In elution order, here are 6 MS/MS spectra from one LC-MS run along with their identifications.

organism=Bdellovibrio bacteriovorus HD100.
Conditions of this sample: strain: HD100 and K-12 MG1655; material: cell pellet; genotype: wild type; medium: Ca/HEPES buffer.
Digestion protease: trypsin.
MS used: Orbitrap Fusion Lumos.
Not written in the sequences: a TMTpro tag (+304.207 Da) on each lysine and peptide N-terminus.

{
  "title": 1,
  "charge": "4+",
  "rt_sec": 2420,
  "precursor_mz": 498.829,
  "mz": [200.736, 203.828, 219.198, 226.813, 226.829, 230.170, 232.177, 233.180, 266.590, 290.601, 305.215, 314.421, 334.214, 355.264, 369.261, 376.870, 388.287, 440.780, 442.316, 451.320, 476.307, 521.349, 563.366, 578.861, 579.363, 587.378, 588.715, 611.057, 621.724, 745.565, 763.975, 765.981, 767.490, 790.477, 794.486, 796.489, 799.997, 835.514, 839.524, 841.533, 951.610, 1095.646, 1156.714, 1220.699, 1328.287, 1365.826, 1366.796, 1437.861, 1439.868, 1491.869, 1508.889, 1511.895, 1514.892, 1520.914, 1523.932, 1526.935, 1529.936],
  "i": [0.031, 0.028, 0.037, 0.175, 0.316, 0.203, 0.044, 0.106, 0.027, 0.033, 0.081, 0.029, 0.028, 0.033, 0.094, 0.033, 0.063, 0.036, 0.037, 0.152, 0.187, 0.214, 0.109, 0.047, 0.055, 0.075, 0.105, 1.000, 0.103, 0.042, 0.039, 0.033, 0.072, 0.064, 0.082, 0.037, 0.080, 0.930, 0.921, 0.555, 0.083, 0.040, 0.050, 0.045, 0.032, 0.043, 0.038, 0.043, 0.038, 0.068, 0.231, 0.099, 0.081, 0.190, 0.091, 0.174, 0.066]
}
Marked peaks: [(451.320, "y1"), (442.316, "y2^2"), (521.349, "y4^2"), (1156.714, "y5"), (578.861, "y5^2"), (369.261, "b1^2"), (951.610, "b3"), (476.307, "b3^2"), (305.215, "whole tag"), (579.363, "y5^2 13C")]
Assignment: KVDSAKK (90%)

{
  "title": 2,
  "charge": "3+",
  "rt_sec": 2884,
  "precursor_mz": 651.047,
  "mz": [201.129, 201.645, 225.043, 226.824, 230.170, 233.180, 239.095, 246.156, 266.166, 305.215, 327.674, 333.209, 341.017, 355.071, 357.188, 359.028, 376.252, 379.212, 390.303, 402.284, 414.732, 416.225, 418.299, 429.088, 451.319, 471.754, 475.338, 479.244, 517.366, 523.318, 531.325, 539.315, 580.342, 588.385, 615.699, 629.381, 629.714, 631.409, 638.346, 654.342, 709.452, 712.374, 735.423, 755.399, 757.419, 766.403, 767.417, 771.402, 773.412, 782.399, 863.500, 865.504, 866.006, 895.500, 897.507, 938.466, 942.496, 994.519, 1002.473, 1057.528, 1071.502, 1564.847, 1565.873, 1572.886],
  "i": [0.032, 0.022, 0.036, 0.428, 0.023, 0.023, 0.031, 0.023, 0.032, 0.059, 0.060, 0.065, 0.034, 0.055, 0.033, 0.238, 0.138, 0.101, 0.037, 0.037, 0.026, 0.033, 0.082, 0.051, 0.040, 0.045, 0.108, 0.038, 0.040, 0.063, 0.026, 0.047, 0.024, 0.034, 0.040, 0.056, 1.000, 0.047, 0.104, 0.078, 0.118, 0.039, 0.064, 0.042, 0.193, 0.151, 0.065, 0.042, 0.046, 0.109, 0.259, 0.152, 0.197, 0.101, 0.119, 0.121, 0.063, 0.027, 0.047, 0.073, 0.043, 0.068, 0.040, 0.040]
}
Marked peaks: [(416.225, "y4"), (1002.473, "y9"), (767.417, "y11^2"), (418.299, "b1"), (517.366, "b2"), (475.338, "b3^2"), (588.385, "b5^2"), (712.374, "y7-CH4SO"), (938.466, "y9-CH4SO"), (735.423, "y11-CH4SO^2"), (390.303, "a1"), (629.714, "p-CH4SO^3"), (305.215, "whole tag")]
Assignment: IVKPENM[Oxidation]VGPSR (90%)

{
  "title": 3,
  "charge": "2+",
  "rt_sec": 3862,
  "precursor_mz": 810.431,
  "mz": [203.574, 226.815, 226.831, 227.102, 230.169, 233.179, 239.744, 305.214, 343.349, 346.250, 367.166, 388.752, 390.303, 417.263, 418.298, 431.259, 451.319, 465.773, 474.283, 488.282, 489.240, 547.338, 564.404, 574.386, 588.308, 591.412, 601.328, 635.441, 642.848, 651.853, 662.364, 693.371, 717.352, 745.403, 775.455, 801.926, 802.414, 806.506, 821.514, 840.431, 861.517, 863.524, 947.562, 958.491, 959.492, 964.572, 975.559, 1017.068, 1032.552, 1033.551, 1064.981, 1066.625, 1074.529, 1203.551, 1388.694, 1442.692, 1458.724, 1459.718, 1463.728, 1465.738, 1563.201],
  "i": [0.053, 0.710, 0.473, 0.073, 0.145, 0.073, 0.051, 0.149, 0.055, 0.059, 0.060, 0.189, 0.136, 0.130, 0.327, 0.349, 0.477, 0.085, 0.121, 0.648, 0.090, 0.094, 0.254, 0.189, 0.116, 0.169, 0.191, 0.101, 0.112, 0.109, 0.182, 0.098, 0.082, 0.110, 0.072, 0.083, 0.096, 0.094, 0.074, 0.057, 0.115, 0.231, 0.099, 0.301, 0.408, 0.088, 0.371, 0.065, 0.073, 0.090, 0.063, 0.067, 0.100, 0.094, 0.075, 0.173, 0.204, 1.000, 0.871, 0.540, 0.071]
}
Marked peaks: [(489.240, "y4"), (588.308, "y5"), (717.352, "y6"), (958.491, "y8"), (418.298, "b1"), (547.338, "b2"), (662.364, "b3"), (775.455, "b4"), (1032.552, "b6"), (390.303, "a1"), (801.926, "p-NH3^2"), (305.214, "whole tag"), (1033.551, "b6 13C")]
Assignment: IEDLQEVANER (90%)

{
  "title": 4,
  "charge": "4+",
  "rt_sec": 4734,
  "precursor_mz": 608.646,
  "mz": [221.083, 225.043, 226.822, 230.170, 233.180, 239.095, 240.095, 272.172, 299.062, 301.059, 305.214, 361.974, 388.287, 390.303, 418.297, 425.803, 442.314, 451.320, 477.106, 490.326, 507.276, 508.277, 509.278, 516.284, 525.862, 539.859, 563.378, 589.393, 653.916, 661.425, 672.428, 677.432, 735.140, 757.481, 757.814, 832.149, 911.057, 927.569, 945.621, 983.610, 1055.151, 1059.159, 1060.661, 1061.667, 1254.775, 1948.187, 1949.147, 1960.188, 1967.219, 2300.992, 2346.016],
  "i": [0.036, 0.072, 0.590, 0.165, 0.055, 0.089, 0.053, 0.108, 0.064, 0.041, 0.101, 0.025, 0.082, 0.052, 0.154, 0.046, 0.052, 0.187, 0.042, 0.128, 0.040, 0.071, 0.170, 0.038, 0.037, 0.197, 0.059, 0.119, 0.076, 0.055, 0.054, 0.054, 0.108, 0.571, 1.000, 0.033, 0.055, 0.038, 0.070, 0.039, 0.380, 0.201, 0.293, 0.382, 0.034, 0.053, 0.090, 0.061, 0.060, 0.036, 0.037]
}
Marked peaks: [(451.320, "y1"), (442.314, "y2^2"), (563.378, "y4^2"), (677.432, "y6^2"), (418.297, "b1"), (425.803, "b2^2"), (490.326, "b3^2"), (539.859, "b4^2"), (589.393, "b5^2"), (653.916, "b6^2"), (390.303, "a1"), (661.425, "KEV internal"), (305.214, "whole tag")]
Assignment: LKEVVEELKK (99%)

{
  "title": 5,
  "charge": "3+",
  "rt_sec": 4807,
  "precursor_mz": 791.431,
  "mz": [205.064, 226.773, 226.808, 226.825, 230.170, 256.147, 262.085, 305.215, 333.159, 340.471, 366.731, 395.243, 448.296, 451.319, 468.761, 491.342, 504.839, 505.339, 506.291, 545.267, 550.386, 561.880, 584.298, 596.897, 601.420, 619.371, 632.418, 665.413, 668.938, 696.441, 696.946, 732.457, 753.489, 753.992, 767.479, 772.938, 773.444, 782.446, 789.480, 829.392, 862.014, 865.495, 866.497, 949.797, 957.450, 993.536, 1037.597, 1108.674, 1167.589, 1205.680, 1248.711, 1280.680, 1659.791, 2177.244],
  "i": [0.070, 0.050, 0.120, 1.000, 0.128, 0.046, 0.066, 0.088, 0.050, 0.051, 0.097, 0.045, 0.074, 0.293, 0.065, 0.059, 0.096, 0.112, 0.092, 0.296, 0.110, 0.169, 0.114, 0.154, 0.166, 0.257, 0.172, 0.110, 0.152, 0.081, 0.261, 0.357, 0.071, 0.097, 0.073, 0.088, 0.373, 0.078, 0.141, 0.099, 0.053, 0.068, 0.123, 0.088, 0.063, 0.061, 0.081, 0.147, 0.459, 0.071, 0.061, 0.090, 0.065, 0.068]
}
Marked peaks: [(545.267, "y5"), (829.392, "y7"), (957.450, "y8"), (1167.589, "y10"), (584.298, "y10^2"), (1280.680, "y11"), (506.291, "b2"), (619.371, "b3"), (732.457, "b4"), (789.480, "b5"), (993.536, "b7"), (1205.680, "b9"), (333.159, "y6-NH3^2"), (262.085, "GM[Oxidation]G internal"), (305.215, "whole tag")]
Assignment: SNLIGM[Oxidation]GVLPLQFHPGTDR (99%)

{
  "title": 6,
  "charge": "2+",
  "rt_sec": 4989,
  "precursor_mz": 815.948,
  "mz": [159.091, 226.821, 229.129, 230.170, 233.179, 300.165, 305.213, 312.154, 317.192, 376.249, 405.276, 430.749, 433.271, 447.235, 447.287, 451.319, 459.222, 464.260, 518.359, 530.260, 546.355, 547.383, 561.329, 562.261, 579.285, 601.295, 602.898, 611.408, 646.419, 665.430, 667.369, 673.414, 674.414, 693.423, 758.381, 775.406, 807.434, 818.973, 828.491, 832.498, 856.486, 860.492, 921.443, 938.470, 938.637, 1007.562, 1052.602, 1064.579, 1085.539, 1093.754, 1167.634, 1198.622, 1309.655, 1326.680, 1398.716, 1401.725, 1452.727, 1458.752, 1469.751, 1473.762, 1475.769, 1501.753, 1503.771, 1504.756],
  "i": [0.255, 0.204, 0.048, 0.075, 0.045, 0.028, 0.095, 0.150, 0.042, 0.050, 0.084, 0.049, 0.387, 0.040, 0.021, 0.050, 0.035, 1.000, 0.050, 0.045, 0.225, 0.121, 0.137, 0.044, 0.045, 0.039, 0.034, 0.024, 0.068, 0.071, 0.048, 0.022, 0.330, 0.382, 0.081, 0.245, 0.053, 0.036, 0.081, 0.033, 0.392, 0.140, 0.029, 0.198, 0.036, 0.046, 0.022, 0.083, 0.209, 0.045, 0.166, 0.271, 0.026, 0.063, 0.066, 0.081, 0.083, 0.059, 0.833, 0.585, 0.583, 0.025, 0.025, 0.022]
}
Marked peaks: [(317.192, "y3"), (464.260, "y4"), (579.285, "y5"), (775.406, "y7"), (938.470, "y8"), (1085.539, "y9"), (1198.622, "y10"), (433.271, "b1"), (546.355, "b2"), (693.423, "b3"), (856.486, "b4"), (1052.602, "b6"), (1167.634, "b7"), (229.129, "y2-NH3"), (300.165, "y3-NH3"), (447.235, "y4-NH3"), (562.261, "y5-NH3"), (758.381, "y7-NH3"), (921.443, "y8-NH3"), (405.276, "a1"), (518.359, "a2"), (665.430, "a3"), (828.491, "a4"), (807.434, "p-NH3^2"), (312.154, "PVD internal"), (459.222, "PVDF internal"), (530.260, "PVDFA internal"), (601.295, "PVDFAA internal"), (305.213, "whole tag")]
Assignment: QLFYPVDFAAR (99%)